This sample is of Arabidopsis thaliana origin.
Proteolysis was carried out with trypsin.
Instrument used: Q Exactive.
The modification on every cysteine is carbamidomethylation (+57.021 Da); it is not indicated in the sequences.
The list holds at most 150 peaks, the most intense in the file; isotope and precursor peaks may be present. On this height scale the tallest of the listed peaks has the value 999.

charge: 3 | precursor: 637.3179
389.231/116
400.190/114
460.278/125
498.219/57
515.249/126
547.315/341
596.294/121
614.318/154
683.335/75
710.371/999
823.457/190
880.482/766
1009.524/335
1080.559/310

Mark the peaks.
460.28 -> y4, 547.32 -> y5 +S, 710.37 -> y6 +Y, 823.46 -> y7 +I, 880.48 -> y8 +G, 1009.52 -> y9 +E, 1080.56 -> y10 +A, 515.25 -> b5, 614.32 -> b6 +V, 596.29 -> y11-H2O++, 498.22 -> b5-NH3, 683.34 -> b7-H2O

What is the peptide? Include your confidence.
1. TIDANVSEAEGIYSALEK [secure, 99%]

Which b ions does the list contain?
b5 and b6.

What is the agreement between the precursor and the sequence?
Expected m/z 637.3178; deviation +0.1 ppm.

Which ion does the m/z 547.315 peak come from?
The ion y5 accounts for m/z 547.315: the last 5 residues (SALEK), charge 1+.

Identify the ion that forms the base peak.
Ion: y6. m/z: 710.371. Corresponds to the last 6 residues (YSALEK), charge 1+.